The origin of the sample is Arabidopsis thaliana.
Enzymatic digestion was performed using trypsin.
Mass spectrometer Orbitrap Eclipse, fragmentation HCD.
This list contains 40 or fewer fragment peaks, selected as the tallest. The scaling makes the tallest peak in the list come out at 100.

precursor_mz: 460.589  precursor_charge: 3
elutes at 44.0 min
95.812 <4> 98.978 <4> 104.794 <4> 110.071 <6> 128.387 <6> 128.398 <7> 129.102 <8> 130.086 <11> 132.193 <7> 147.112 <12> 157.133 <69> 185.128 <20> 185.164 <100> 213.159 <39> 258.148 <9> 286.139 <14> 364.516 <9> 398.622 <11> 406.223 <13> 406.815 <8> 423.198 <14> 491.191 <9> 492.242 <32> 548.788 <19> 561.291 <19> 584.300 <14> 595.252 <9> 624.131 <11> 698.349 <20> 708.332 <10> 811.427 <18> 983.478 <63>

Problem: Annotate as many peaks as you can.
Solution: 147.112 [y1 +K] | 561.291 [y5] | 698.349 [y6 +H] | 811.427 [y7 +L] | 406.223 [y7(2+)] | 983.478 [y9 +GD] | 492.242 [y9(2+)] | 548.788 [y10(2+) +I] | 584.300 [y11(2+) +A] | 213.159 [b2 +LV] | 129.102 [y1-H2O] | 130.086 [y1-NH3] | 258.148 [y2-H2O] | 185.164 [a2] | 157.133 [internal AI-CO] | 185.128 [internal AI] | 286.139 [internal IGD] | 423.198 [internal GDLH] | 110.071 [H immonium]

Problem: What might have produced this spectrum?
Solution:
1. LVAIGDLHGDLEK - 0.99